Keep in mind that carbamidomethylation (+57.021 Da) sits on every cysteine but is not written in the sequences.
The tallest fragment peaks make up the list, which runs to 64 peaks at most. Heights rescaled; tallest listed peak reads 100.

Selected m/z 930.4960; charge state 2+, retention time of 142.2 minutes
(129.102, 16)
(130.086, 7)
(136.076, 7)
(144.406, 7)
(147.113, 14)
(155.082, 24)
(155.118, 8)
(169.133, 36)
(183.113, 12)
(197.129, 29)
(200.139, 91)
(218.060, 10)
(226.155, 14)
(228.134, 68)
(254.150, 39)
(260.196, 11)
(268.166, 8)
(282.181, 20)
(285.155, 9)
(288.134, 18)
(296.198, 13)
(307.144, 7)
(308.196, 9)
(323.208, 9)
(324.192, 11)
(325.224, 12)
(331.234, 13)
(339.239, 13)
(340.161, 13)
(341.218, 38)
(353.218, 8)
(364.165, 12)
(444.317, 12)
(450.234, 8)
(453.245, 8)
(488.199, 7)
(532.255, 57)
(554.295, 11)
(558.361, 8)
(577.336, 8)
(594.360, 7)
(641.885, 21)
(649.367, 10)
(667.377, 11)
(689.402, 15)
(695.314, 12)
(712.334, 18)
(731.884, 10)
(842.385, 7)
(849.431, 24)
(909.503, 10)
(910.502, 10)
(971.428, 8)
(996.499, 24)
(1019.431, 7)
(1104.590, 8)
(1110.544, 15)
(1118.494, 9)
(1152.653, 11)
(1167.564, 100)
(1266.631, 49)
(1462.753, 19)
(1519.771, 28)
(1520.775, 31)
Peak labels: 147.113 is y1 +K; 260.196 is y2 +I; 331.234 is y3 +A; 444.317 is y4 +L; 558.361 is y5 +N; 689.402 is y6 +M; 849.431 is y7 +C; 996.499 is y8 +F; 1110.544 is y9 +N; 1167.564 is y10 +G; 1266.631 is y11 +V; 1462.753 is y13 +PV; 731.884 is y13++; 1519.771 is y14 +G; 228.134 is b2 +NL; 341.218 is b3 +L; 594.360 is b6 +GPV; 129.102 is y1-H2O; 130.086 is y1-NH3; 323.208 is b3-H2O; 324.192 is b3-NH3; 577.336 is b6-NH3; 200.139 is a2; 155.082 is GP internal; 169.133 is PV-CO internal; 197.129 is PV internal; 254.150 is GPV internal; 268.166 is LGP internal; 296.198 is PVV internal; 353.218 is GPVV internal; 1520.775 is y14 13C
Rank 1: NLLGPVVGNFCMNLAIK (0.99)
Modified residues: only the fixed ones
Molecular formula: C83H138N22O22S2
Precursor error: -1.2 ppm
Protein match: Uncharacterized oxidoreductase YjmC-like (LOC115587339, A0A671UD72)
Organism: Sparus aurata
Neutral mass: 1858.977 Da

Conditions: Sample from Sparus aurata. The sample: material: liver; trial: net handling; time: 45 days. The peptides come from proteins digested with trypsin. The mass spectrometer was Q Exactive.